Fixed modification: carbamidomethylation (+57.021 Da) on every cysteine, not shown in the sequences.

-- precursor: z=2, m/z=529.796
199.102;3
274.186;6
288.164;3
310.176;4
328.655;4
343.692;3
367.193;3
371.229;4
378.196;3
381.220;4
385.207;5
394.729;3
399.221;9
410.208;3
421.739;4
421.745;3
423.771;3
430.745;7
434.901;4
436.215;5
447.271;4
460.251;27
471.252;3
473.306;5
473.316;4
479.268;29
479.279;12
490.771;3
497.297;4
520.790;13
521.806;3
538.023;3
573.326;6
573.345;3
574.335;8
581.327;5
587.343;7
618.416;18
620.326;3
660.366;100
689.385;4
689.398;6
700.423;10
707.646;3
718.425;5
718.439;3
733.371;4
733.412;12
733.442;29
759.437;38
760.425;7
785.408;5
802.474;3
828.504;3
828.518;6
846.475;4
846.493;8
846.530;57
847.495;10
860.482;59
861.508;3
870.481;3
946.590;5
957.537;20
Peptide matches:
- TPTVSIGEVR	0.99
PTMs: none
Chemical formula: C45H79N13O16
Backbone bonds with an ion: 7 of 9
From protein: VCP-like ATPase (NEF87_005018, A0ABY6HYW3)
Location: 162-171
Measured neutral mass: 1057.577 Da
Fragment assignments: 660.366 is y6 | 860.482 is y8 | 759.437 is y7 | 479.268 is y9^2+ | 460.251 is y4 | 957.537 is y9 | 520.790 is parent-H2O^2+ | 399.221 is b4 | 430.745 is y8^2+ | 274.186 is y2 | 573.326 is y5 | 581.327 is b6-H2O | 785.408 is b8 | 385.207 is internal-PTVS | 371.229 is a4 | 381.220 is b4-H2O | 421.739 is y8-H2O^2+

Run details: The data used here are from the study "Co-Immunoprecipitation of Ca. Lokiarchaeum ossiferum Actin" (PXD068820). The sample comes from Candidatus Lokiarchaeum ossiferum. Sample conditions: material: formaldehyde-crosslinked cell lysate; treatment: anti-Lokiactin antibody pull-down; extract: immunoprecipitation, on-bead digest. Digested with trypsin. These spectra were measured on timsTOF HT.